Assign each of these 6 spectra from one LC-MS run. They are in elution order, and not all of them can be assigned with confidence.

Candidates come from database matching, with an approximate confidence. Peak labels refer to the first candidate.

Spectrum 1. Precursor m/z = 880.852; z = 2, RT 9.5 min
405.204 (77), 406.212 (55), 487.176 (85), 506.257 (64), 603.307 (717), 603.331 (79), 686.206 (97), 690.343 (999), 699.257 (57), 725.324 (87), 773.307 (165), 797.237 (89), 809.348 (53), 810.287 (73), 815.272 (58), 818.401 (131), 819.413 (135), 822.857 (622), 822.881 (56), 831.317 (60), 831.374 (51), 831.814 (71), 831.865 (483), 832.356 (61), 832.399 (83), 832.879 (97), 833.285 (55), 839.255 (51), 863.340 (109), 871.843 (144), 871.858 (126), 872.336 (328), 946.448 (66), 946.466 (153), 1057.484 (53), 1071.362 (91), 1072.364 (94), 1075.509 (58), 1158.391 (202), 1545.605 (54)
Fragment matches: 405.204 [y5], 506.257 [y6 +T], 603.307 [y7 +P], 690.343 [y8 +S], 818.401 [y9 +Q], 946.466 [y10 +Q], 1075.509 [y11 +E], 1545.605 [y15], 773.307 [y15++], 686.206 [b6], 1071.362 [b9 +EQQ], 1158.391 [b10 +S], 1057.484 [y11-H2O], 487.176 [b5-H3PO4], 797.237 [b7-H2O], 831.865 [p-H3PO4++], 871.843 [p-H2O++], 872.336 [p-NH3++], 1072.364 [b9 13C]
Likeliest peptide: SQSS[+79.9663]DTEQQSPTSGGGK
Confidence in the match: 0.70
Competing matches: SQS[+79.9663]SDTEQQSPTSGGGK - 0.25; SQSSDT[+79.9663]EQQSPTSGGGK - 0.05
Localization is not certain.
Taxon: Homo sapiens

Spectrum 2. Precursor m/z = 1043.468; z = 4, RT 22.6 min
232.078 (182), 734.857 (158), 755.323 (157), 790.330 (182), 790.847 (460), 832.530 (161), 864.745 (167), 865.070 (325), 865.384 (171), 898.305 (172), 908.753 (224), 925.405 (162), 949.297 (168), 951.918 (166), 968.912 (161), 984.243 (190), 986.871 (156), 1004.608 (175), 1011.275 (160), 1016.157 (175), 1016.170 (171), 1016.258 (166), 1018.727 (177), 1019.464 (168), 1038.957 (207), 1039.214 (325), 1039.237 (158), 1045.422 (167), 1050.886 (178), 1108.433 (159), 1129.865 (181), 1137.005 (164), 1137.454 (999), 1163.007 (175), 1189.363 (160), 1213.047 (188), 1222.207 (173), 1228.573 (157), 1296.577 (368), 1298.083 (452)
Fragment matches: no ion series assigned
Likeliest peptide: unknown

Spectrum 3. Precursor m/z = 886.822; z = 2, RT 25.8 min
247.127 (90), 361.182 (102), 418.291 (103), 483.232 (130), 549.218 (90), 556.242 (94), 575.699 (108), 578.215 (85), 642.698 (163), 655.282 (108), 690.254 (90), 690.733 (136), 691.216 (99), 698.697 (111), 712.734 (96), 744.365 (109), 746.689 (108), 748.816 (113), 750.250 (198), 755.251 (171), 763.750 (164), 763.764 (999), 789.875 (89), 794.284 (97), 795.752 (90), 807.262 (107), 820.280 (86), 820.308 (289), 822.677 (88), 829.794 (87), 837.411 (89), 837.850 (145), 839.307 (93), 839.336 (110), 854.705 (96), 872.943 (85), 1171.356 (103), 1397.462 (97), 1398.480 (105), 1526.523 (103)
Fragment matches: 247.127 [y2 +ID], 829.794 [y14++], 642.698 [b11++], 1397.462 [b12 +L], 1526.523 [b13 +E], 763.764 [b13++], 820.308 [b14++ +I], 690.733 [b12-NH3++], 755.251 [b13-NH3++]
Likeliest peptide: NSATC[+57.0215]HS[+79.9663]EDSDLEID
Confidence in the match: 0.40
Competing matches: NSATC[+57.0215]HSEDS[+79.9663]DLEID - 0.25; NSAT[+79.9663]C[+57.0215]HSEDSDLEID - 0.10; NS[+79.9663]ATC[+57.0215]HSEDSDLEID - 0.10
Localization is not certain.
Taxon: Homo sapiens

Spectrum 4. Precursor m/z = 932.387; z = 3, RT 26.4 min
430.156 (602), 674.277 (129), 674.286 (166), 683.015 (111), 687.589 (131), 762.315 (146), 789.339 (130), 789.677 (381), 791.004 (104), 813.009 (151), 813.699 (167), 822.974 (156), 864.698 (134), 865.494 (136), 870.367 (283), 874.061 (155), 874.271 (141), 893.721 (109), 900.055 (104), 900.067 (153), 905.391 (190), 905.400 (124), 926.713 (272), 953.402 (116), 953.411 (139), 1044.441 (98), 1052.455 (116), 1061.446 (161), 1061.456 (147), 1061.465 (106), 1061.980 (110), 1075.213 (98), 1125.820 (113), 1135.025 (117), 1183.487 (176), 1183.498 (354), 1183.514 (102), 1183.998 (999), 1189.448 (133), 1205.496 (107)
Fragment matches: 953.402 [y17++], 1061.446 [y19++ +SE], 1183.498 [y21++ +PF], 870.367 [y24+++ +GDA], 430.156 [b5], 674.277 [b7 +PF], 926.713 [p-NH3+++]
Likeliest peptide: GEGDAPFSEPGTTSTQRPS[+79.9663]S[+79.9663]PETATK
Confidence in the match: 0.10
Competing matches: GEGDAPFSEPGTTS[+79.9663]TQRPSS[+79.9663]PETATK - 0.10; GEGDAPFSEPGTTSTQRPSS[+79.9663]PET[+79.9663]ATK - 0.05; GEGDAPFSEPGTTSTQRPSS[+79.9663]PETAT[+79.9663]K - 0.05
Localization is not certain.

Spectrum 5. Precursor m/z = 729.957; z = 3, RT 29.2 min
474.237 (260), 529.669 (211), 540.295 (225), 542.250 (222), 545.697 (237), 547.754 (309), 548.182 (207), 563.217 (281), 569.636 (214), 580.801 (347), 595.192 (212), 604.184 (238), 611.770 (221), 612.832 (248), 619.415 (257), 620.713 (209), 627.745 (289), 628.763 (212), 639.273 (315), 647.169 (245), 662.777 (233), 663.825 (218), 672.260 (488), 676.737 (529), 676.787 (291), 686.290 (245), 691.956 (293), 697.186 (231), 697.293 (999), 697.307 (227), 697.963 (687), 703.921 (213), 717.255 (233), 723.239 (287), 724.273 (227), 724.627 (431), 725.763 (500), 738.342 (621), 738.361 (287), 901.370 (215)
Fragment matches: 639.273 [y5], 738.342 [y6 +V], 547.754 [y9++ +EQV], 725.763 [b12++], 474.237 [y8-H2O++], 563.217 [b10-H3PO4++], 676.787 [b12-H3PO4++], 717.255 [b12-NH3++], 697.293 [p-H3PO4+++], 724.273 [p-NH3+++]
Likeliest peptide: QTRSSGS[+79.9663]ET[+79.9663]EQVVDFSDR
Confidence in the match: 0.10
Competing matches: QTRSS[+79.9663]GSET[+79.9663]EQVVDFSDR - 0.10; QTRS[+79.9663]SGSET[+79.9663]EQVVDFSDR - 0.10; QTRSS[+79.9663]GS[+79.9663]ETEQVVDFSDR - 0.10
Localization is not certain.

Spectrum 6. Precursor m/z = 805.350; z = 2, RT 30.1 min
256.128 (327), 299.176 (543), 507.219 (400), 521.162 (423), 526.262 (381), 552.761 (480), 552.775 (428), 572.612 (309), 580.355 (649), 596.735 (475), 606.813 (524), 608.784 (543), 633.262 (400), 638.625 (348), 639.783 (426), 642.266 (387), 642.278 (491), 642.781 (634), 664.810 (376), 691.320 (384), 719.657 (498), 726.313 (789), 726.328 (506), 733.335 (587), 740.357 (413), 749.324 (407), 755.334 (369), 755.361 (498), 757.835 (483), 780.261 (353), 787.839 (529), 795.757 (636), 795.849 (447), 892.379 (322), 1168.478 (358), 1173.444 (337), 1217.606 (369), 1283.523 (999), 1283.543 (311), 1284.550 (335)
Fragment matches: 1283.543 [y11], 642.266 [y11++], 726.313 [y13++ +PA], 256.128 [b3 +TGP], 1168.478 [y10-H2O], 633.262 [y11-H2O++], 1284.550 [y11 13C]
Likeliest peptide: TGPAPATAGFY[+79.9663]EYGK
Confidence in the match: 0.30
Competing matches: TGPAPATAGFYEY[+79.9663]GK - 0.25; TGPAPAT[+79.9663]AGFYEYGK - 0.05
Localization is not certain.

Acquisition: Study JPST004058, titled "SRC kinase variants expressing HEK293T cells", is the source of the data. Organism(s): Homo sapiens. Proteolytic enzyme: trypsin.